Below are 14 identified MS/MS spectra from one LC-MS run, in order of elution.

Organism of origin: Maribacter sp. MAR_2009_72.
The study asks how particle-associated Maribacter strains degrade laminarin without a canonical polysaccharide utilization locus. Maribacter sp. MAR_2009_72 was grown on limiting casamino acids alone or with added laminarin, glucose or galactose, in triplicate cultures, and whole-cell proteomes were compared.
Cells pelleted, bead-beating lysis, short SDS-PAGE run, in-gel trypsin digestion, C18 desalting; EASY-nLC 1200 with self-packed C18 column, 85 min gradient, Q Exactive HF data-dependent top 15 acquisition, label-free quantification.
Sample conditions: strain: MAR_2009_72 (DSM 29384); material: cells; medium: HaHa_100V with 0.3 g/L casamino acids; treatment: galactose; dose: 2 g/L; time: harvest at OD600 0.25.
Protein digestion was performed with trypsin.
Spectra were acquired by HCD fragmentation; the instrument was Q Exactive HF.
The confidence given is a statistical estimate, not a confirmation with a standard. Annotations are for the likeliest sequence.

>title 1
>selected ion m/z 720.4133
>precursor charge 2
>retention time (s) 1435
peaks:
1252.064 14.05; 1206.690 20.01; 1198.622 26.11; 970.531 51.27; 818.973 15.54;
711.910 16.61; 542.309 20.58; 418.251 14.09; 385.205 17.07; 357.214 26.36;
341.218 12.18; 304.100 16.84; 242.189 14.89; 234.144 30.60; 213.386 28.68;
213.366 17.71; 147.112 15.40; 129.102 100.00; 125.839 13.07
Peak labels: 147.11 (y1), 234.14 (y2), 970.53 (y9), 542.31 (y10^2), 1198.62 (y11), 242.19 (b2), 357.21 (b3), 1206.69 (b11), 129.10 (y1-H2O), 711.91 (prec-NH3^2)
Hits: {"IKDIPRPEGSISK": 0.90}
Error: -1.6 ppm
Cleavages seen: 5 of 12
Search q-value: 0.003
Observed mass: 1438.812 Da
Order not shown by the fragments: I1-K2, P5-I11

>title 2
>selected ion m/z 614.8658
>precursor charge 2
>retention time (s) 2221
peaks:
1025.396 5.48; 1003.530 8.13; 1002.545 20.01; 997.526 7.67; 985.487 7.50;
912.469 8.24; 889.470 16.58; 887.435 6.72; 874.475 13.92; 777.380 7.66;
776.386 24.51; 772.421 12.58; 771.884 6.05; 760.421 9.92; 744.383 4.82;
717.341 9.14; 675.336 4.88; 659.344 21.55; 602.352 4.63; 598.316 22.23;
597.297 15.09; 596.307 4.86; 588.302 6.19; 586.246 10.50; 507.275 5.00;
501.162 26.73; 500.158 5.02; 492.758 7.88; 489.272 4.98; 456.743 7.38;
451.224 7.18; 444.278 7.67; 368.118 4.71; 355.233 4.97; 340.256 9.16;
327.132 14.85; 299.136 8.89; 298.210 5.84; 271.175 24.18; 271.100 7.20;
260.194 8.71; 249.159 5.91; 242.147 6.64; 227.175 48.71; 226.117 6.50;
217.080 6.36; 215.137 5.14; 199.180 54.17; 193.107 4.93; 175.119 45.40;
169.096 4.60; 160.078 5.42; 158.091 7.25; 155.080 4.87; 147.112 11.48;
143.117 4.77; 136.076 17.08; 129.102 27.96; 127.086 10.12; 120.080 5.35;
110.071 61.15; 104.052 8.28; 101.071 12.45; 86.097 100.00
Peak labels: 147.11 (y1), 675.34 (y6), 776.39 (y7), 889.47 (y8), 1002.55 (y9), 227.18 (b2), 340.26 (b3), 129.10 (y1-H2O), 199.18 (a2), 86.10 (imm(L/I)), 101.07 (imm(Q))
Hits: {"ILIITNTNQAK": 0.99}
Error: -1.3 ppm
Cleavages seen: 5 of 10
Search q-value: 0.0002
Observed mass: 1227.717 Da
Order not shown by the fragments: N6-A10

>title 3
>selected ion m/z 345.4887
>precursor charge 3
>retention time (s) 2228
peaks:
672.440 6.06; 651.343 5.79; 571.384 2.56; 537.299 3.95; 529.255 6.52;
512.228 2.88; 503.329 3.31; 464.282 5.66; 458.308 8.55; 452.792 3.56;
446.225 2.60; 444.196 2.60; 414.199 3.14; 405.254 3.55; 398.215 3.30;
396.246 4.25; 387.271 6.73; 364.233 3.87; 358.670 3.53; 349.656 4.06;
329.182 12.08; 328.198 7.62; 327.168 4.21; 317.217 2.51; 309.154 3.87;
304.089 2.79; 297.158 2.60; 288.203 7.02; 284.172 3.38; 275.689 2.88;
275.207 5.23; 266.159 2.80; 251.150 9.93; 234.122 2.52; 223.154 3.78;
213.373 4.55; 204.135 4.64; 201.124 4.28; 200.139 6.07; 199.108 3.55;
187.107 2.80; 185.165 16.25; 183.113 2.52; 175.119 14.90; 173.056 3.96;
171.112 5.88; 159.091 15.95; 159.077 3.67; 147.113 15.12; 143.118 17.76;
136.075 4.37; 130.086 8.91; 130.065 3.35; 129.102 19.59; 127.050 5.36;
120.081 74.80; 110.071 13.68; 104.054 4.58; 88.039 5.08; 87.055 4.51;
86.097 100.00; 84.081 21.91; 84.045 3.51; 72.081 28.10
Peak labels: 147.11 (y1), 284.17 (y2), 398.22 (y3), 529.26 (y4), 444.20 (y7^2), 129.10 (y1-H2O), 130.09 (y1-NH3), 266.16 (y2-H2O), 512.23 (y4-NH3), 349.66 (y5-NH3^2), 84.08 (imm(K-NH3)), 87.06 (imm(N)), 88.04 (imm(D)), 104.05 (imm(M)), 110.07 (imm(H)), 120.08 (imm(F)), 159.09 (imm(W))
Hits: {"FGDWMNHK": 0.99}
Error: +0.3 ppm
Cleavages seen: 5 of 7
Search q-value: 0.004
Observed mass: 1033.444 Da
Order not shown by the fragments: G2-W4

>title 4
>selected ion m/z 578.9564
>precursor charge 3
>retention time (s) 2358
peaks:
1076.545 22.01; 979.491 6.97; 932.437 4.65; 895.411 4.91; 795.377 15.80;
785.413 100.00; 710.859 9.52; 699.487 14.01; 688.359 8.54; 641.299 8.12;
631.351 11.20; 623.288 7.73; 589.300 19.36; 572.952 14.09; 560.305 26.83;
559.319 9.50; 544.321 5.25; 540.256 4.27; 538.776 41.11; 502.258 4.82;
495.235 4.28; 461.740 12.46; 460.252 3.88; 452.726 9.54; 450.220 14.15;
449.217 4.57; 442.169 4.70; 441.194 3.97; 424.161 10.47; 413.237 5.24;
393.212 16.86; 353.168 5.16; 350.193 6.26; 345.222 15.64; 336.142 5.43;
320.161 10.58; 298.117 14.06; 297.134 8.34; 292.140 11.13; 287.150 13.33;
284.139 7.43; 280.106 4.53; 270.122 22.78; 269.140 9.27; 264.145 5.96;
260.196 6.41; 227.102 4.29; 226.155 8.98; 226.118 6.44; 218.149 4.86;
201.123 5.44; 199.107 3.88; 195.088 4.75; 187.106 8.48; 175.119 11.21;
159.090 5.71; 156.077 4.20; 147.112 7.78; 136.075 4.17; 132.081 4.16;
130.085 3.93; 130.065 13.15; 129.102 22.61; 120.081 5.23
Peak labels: 175.12 (y1), 345.22 (y3), 460.25 (y4), 559.32 (y5), 688.36 (y6), 785.41 (y7), 393.21 (y7^2), 461.74 (y8^2), 979.49 (y9), 1076.55 (y10), 538.78 (y10^2), 589.30 (y11^2), 710.86 (y14^2), 297.13 (b2-H2O), 298.12 (b2-NH3), 442.17 (b4-NH3), 540.26 (b5-H2O), 641.30 (b6-H2O), 795.38 (b8-H2O), 932.44 (b9-H2O), 287.15 (a2), 572.95 (prec-H2O^3), 187.11 (int SV), 195.09 (int GH), 199.11 (int TP), 201.12 (int VT), 227.10 (int PE), 292.14 (int PGH), 441.19 (int PEVD), 159.09 (imm(W))
Hits: {"QWGSVTPGHPEVDVAR": 0.99}
Error: -0.7 ppm
Cleavages seen: 11 of 15
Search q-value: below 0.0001
Observed mass: 1733.847 Da
Order not shown by the fragments: Q1-W2, G3-V5, V14-A15

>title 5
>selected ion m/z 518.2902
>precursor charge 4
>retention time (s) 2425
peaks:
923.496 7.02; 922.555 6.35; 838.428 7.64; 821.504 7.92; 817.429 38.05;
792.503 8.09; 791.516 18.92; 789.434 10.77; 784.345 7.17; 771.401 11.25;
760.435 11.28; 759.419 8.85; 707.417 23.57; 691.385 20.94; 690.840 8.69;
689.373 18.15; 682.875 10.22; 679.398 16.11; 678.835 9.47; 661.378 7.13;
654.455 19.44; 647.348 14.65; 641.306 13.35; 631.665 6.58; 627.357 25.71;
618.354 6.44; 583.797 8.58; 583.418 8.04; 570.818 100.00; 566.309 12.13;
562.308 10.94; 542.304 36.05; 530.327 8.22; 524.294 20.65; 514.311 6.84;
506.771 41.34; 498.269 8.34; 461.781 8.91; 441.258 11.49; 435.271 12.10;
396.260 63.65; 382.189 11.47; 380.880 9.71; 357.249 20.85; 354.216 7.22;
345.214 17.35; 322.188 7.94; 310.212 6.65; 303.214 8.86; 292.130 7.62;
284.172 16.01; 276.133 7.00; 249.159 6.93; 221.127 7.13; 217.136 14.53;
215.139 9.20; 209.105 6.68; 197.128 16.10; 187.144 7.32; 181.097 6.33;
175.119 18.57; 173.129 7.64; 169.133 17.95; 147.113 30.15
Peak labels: 147.11 (y1), 303.21 (y2), 570.82 (y9^2), 380.88 (y9^3), 627.36 (y10^2), 691.39 (y11^2), 441.26 (b5), 542.30 (b6), 689.37 (b7), 817.43 (b8), 498.27 (y4-NH3), 562.31 (y9-NH3^2), 618.35 (y10-H2O^2), 682.88 (y11-NH3^2), 524.29 (b6-H2O), 514.31 (a6), 661.38 (a7), 789.43 (a8)
Hits: {"RVGGATFQIPMQIRPDRK": 0.90}
Error: +0.0 ppm
Cleavages seen: 7 of 17
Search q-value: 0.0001
Observed mass: 2069.132 Da
Order not shown by the fragments: R1-A5, P10-D16

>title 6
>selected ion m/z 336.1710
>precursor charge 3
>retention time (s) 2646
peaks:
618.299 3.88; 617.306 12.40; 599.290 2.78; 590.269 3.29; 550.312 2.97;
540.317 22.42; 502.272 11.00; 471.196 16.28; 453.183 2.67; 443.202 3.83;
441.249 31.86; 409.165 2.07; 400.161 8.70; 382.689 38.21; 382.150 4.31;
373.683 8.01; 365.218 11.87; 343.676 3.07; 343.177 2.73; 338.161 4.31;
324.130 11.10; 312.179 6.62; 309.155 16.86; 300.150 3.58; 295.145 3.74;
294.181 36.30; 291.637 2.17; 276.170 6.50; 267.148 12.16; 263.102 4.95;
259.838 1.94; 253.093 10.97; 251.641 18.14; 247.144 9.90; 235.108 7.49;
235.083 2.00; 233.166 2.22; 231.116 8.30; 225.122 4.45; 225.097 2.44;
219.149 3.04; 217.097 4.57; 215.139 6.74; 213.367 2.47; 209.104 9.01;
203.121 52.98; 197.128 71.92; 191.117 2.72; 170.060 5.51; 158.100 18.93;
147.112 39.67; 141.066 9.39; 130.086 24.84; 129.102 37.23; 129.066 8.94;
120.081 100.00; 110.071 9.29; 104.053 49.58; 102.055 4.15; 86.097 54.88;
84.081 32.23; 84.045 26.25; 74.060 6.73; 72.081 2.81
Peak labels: 147.11 (y1), 74.06 (y1^2), 294.18 (y2), 365.22 (y3), 502.27 (y4), 251.64 (y4^2), 617.31 (y5), 309.16 (y5^2), 382.69 (y6^2), 129.10 (y1-H2O), 130.09 (y1-NH3), 276.17 (y2-H2O), 599.29 (y5-H2O), 300.15 (y5-H2O^2), 373.68 (y6-H2O^2), 225.12 (b2-H2O), 102.06 (a1), 215.14 (a2), 209.10 (int HA), 225.10 (int DH-CO), 235.11 (int FD-CO), 253.09 (int DH), 263.10 (int FD), 324.13 (int DHA), 400.16 (int FDH), 471.20 (int FDHA), 84.05 (imm(E-H2O)), 84.08 (imm(K-NH3)), 86.10 (imm(L/I)), 110.07 (imm(H)), 120.08 (imm(F))
Hits: {"ELFDHAFK": 0.99}
Error: -0.8 ppm
Cleavages seen: 6 of 7
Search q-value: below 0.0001
Observed mass: 1005.491 Da
Order not shown by the fragments: E1-L2

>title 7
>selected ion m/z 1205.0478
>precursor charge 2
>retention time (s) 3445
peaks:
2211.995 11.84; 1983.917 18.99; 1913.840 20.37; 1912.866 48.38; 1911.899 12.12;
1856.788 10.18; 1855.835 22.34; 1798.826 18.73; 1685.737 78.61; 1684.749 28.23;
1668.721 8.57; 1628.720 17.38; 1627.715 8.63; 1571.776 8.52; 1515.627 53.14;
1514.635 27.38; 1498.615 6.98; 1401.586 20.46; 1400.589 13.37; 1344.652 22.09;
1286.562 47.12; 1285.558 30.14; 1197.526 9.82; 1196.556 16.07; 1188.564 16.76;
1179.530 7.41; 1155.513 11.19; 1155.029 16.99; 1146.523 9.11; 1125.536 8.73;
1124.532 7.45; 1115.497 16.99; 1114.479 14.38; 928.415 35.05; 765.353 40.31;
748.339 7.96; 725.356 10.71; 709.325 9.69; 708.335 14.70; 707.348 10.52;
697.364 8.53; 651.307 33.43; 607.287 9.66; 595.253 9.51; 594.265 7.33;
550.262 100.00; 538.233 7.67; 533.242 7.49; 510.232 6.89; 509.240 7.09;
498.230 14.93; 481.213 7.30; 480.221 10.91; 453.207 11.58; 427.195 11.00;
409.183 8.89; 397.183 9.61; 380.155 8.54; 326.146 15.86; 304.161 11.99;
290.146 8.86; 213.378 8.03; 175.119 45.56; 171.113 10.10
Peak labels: 175.12 (y1), 290.15 (y2), 453.21 (y3), 550.26 (y4), 651.31 (y5), 765.35 (y6), 928.42 (y7), 1285.56 (y10), 1400.59 (y11), 1514.64 (y12), 1627.72 (y13), 1684.75 (y14), 427.20 (b5), 498.23 (b6), 725.36 (b9), 1124.53 (b13), 409.18 (b5-H2O), 480.22 (b6-H2O), 594.27 (b8-H2O), 707.35 (b9-H2O), 708.34 (b9-NH3), 171.11 (a2), 697.36 (a9), 326.15 (int PGGN), 397.18 (int PGGNA), 1125.54 (b13 iso1), 1286.56 (y10 iso1), 1401.59 (y11 iso1)
Hits: {"TPGGNAGGLGINDGNWYNTPYDR": 0.99}
Error: +1.2 ppm
Cleavages seen: 14 of 22
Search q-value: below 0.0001
Observed mass: 2408.081 Da
Order not shown by the fragments: T1-N5, G7-L9, G14-W16

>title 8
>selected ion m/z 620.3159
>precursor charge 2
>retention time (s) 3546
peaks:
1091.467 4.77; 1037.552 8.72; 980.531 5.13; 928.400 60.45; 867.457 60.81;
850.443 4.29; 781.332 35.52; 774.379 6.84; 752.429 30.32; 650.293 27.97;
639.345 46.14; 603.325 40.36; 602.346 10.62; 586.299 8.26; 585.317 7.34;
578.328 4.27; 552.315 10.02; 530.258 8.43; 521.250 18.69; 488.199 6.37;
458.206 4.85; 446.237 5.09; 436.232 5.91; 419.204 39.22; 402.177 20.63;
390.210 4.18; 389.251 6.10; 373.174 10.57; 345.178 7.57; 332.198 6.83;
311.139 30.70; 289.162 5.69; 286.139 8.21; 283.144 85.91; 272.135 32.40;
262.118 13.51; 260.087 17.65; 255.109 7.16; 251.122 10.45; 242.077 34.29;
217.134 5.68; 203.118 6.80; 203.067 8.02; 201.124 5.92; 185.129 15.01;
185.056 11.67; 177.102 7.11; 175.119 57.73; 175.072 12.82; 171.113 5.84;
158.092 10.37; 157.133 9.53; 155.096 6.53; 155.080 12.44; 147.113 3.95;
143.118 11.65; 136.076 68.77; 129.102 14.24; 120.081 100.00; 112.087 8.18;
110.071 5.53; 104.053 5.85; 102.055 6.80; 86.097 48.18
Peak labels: 175.12 (y1), 389.25 (y3), 552.32 (y4), 639.35 (y5), 752.43 (y6), 867.46 (y7), 980.53 (y8), 1037.55 (y9), 203.07 (b2), 260.09 (b3), 373.17 (b4), 488.20 (b5), 158.09 (y1-NH3), 185.06 (b2-H2O), 242.08 (b3-H2O), 175.07 (a2), 345.18 (a4), 286.14 (int GLD), 86.10 (imm(L/I)), 112.09 (imm(R-NH3)), 136.08 (imm(Y))
Hits: {"DSGLDISYTLR": 0.99}
Error: +2.4 ppm
Cleavages seen: 8 of 10
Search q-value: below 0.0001
Observed mass: 1238.617 Da
Order not shown by the fragments: D1-S2, T9-L10
Probably co-isolated: FYFMEMNTR/2 at m/z 619.77, with 311.14 (b2), 390.21 (y3), 458.21 (b3), 521.25 (y4), 650.29 (y5), 781.33 (y6), 928.40 (y7), 1091.47 (y8)

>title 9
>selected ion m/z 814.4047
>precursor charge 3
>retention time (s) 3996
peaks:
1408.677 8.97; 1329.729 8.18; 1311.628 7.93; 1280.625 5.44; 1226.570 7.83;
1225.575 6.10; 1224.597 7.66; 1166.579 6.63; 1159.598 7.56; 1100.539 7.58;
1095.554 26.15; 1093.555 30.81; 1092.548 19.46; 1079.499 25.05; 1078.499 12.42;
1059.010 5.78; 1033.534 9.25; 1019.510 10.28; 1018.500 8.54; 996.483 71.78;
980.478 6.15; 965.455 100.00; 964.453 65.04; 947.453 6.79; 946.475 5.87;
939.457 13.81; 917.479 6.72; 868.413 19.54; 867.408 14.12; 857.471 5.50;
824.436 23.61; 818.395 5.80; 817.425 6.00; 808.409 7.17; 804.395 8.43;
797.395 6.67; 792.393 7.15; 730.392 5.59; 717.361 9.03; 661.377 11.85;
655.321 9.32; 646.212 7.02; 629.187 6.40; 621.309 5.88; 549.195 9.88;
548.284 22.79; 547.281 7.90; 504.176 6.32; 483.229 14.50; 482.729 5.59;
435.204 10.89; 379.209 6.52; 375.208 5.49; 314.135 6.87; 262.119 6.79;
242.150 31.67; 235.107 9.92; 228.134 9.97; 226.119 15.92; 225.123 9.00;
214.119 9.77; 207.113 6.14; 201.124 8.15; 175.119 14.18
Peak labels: 175.12 (y1), 435.20 (y3), 548.28 (y4), 661.38 (y5), 824.44 (y6), 939.46 (y7), 996.48 (y8), 1095.55 (y9), 1224.60 (y10), 1311.63 (y11), 1408.68 (y12), 1100.54 (y19^2), 242.15 (b2), 1033.53 (b9), 225.12 (b2-NH3), 808.41 (prec-H2O^3), 314.14 (int PSE)
Hits: {"IQLNDKFSSPSEVGDYILMER": 0.99}
Error: -0.9 ppm
Cleavages seen: 12 of 20
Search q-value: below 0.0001
Observed mass: 2440.192 Da
Order not shown by the fragments: I1-Q2, L3-S9, M19-E20

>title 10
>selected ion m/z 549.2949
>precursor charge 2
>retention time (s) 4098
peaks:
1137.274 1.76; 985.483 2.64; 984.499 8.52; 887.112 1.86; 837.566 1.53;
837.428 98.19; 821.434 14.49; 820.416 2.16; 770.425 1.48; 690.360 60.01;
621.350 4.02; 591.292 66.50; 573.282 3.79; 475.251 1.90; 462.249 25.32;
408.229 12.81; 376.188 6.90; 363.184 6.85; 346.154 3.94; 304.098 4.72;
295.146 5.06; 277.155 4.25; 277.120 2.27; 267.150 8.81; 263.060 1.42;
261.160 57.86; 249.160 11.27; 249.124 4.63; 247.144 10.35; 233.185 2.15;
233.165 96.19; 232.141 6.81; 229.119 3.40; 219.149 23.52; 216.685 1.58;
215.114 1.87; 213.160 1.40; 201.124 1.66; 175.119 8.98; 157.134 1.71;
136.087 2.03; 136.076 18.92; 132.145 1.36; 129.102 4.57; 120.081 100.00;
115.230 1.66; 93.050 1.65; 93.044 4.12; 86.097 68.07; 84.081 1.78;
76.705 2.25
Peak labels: 175.12 (y1), 232.14 (y2), 363.18 (y3), 462.25 (y4), 591.29 (y5), 690.36 (y6), 837.43 (y7), 984.50 (y8), 261.16 (b2), 408.23 (b3), 215.11 (y2-NH3), 346.15 (y3-NH3), 573.28 (y5-H2O), 233.17 (a2), 201.12 (int VE-CO), 219.15 (int FV-CO), 229.12 (int VE), 247.14 (int FV), 267.15 (int FF-CO), 295.15 (int FF), 376.19 (int FVE), 86.10 (imm(L/I)), 120.08 (imm(F))
Hits: {"LFFVEVMGR": 0.99}
Error: +1.2 ppm
Cleavages seen: 8 of 8
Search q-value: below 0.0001
Observed mass: 1096.575 Da
Order not shown by the fragments: none

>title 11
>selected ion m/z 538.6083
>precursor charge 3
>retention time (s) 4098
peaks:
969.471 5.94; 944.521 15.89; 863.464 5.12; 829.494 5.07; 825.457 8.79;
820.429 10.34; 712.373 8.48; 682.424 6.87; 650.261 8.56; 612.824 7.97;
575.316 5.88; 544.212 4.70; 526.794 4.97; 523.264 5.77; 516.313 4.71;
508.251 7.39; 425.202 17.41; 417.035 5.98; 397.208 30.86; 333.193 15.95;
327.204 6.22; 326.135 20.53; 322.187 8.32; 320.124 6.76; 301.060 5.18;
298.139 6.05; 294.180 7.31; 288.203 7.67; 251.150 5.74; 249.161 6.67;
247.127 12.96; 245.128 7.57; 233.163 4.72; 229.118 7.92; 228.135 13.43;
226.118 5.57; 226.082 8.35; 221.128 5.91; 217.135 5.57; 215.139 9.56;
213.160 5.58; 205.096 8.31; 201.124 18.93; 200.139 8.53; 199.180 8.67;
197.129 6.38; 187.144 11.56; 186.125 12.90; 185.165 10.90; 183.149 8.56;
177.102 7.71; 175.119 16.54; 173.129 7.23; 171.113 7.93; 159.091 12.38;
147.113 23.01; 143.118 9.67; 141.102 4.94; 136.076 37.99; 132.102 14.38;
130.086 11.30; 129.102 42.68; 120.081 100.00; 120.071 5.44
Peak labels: 147.11 (y1), 333.19 (y2), 575.32 (y4), 712.37 (y5), 825.46 (y6), 526.79 (y8^2), 612.82 (y10^2), 129.10 (y1-H2O), 130.09 (y1-NH3), 226.08 (b2-NH3), 544.21 (b5-H2O), 320.12 (int FGD), 120.08 (imm(F)), 159.09 (imm(W))
Hits: {"QNFGDVQLHIEWK": 0.99}
Error: +2.0 ppm
Cleavages seen: 7 of 12
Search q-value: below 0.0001
Observed mass: 1612.803 Da
Order not shown by the fragments: Q1-F3, G4-D5, V6-Q7, I10-E11

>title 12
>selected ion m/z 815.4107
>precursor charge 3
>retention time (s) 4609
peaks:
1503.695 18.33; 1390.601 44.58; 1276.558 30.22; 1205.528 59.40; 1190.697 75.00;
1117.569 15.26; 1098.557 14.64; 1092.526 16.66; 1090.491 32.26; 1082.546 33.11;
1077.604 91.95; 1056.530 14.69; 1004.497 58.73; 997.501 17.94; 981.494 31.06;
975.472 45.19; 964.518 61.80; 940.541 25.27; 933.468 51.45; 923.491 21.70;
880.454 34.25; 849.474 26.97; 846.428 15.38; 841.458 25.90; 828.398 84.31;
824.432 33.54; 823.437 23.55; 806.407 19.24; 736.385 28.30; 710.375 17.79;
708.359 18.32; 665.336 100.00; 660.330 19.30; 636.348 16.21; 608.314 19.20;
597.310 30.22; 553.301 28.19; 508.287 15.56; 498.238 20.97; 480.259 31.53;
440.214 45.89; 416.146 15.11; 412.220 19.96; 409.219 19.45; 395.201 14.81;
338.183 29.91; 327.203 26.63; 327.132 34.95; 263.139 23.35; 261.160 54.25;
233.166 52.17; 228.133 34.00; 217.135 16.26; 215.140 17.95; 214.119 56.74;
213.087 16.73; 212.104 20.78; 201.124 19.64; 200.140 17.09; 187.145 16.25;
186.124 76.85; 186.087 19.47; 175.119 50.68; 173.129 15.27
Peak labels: 175.12 (y1), 660.33 (y5), 846.43 (y7), 933.47 (y8), 1004.50 (y9), 1117.57 (y10), 1092.53 (y21^2), 261.16 (b2), 806.41 (b8), 233.17 (a2)
Hits: {"LFAQSSTASFEASIASSVEDLQR": 0.90}
Error: +9.6 ppm
Cleavages seen: 8 of 22
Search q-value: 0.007
Observed mass: 2443.210 Da
Order not shown by the fragments: L1-F2, A3-A8, S9-S13, S17-V18, E19-Q22
Probably co-isolated: NVINGPFVVINADDFYGQAAYR/3 at m/z 815.07, with 214.12 (b2), 327.20 (b3), 338.18 (y2), 409.22 (y3), 480.26 (y4), 608.31 (y5), 665.34 (y6), 828.40 (y7), 841.46 (b8), 975.47 (y8), 1090.49 (y9), 1205.53 (y10), 1276.56 (y11), 1390.60 (y12), 1503.70 (y13)

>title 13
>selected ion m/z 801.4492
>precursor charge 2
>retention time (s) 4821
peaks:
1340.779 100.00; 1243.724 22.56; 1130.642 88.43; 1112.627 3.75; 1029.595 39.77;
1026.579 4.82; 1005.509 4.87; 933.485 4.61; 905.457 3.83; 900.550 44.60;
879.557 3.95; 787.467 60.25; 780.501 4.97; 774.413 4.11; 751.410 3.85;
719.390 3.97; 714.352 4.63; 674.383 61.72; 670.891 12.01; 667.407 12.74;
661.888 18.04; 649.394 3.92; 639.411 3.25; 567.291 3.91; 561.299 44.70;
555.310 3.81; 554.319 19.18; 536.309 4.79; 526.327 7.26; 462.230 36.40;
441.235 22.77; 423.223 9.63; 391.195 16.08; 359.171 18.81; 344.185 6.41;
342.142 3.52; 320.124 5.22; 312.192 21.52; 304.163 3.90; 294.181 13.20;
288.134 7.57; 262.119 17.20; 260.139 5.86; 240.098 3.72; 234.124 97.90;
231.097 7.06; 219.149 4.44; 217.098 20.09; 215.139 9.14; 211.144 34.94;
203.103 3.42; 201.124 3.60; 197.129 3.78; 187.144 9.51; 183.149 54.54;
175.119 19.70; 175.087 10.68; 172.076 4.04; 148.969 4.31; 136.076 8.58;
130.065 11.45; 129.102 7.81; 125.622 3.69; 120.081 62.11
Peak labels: 175.12 (y1), 304.16 (y2), 391.20 (y3), 462.23 (y4), 561.30 (y5), 674.38 (y6), 787.47 (y7), 900.55 (y8), 1029.60 (y9), 1130.64 (y10), 1243.72 (y11), 1340.78 (y12), 670.89 (y12^2), 262.12 (b2), 359.17 (b3), 1112.63 (y10-H2O), 661.89 (y12-H2O^2), 342.14 (b3-NH3), 234.12 (a2), 183.15 (int PL-CO), 187.14 (int LT-CO), 197.13 (int LT-H2O), 203.10 (int TE-CO), 211.14 (int PL), 215.14 (int LT), 231.10 (int TE), 294.18 (int PLT-H2O), 312.19 (int PLT), 441.24 (int PLTE), 554.32 (int PLTEL), 667.41 (int PLTELL), 120.08 (imm(F))
Hits: {"NFPLTELLLVASER": 0.99}
Error: +0.9 ppm
Cleavages seen: 12 of 13
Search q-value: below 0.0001
Observed mass: 1600.884 Da
Order not shown by the fragments: N1-F2

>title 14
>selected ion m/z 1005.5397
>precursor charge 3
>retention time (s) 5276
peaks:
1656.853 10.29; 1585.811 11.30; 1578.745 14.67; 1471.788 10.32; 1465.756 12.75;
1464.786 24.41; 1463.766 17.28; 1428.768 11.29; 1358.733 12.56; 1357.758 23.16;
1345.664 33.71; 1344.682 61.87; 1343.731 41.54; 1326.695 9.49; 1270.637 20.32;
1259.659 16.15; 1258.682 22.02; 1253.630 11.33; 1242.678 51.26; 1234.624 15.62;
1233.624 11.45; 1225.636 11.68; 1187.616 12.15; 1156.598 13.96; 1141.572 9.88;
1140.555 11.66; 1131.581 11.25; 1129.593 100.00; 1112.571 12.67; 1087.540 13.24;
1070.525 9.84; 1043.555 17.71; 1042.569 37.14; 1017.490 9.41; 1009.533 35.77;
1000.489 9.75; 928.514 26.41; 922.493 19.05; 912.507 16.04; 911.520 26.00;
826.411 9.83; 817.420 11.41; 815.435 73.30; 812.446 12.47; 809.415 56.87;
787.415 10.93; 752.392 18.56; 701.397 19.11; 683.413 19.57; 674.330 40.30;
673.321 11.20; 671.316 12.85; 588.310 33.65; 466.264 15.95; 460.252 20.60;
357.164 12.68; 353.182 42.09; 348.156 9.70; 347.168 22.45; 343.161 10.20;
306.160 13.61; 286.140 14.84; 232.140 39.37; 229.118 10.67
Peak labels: 232.14 (y2), 347.17 (y3), 460.25 (y4), 588.31 (y5), 701.40 (y6), 1043.56 (y9), 683.41 (b6), 812.45 (b7), 911.52 (b8), 1187.62 (b10), 1258.68 (b11), 1357.76 (b12), 1428.77 (b13), 1112.57 (y10-H2O), 1225.64 (y11-H2O), 1326.70 (y12-H2O), 286.14 (int LDG), 343.16 (int NDL), 348.16 (int FEA)
Hits: {"LKNDLVEVFEAVANQTLSNIDLQLDGR": 0.90}
Error: +8.4 ppm
Cleavages seen: 13 of 26
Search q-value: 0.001
Observed mass: 3013.597 Da
Order not shown by the fragments: L1-V6, F9-E10, N14-S18, N19-D21, G26-R27